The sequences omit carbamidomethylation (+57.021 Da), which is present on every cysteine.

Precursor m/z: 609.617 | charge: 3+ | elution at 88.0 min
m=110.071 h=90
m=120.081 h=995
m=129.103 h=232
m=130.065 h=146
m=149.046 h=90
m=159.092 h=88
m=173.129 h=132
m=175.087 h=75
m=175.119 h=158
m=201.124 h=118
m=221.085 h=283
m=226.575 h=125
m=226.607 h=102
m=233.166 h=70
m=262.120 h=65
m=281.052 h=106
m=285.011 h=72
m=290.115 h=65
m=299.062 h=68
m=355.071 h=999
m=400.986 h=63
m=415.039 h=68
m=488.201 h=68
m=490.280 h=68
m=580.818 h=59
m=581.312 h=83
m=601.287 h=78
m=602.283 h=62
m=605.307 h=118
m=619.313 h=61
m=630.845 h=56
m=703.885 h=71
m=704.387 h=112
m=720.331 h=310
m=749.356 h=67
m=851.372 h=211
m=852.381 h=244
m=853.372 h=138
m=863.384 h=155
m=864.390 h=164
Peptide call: DEKDLFDIMDDW[+15.9949]LR
Posterior probability: 75%
Neutral mass: 1825.829 Da
Fragment matches:
- 120.081: F immonium
- 720.331: y5
- 851.372: y6
- 864.390: b7 13C
- 175.119: y1
- 863.384: b7
- 605.307: y4
- 159.092: W immonium
- 601.287: b5
- 488.201: b4
- 490.280: y3

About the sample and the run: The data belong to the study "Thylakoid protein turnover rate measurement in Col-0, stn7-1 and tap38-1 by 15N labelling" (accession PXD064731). Origin (species): Arabidopsis thaliana. The sample: strain: Col-0; genotype: wild type; treatment: 15N metabolic labelling. The proteins were cleaved with trypsin. Mass spectrometer Orbitrap Exploris 240, fragmentation HCD.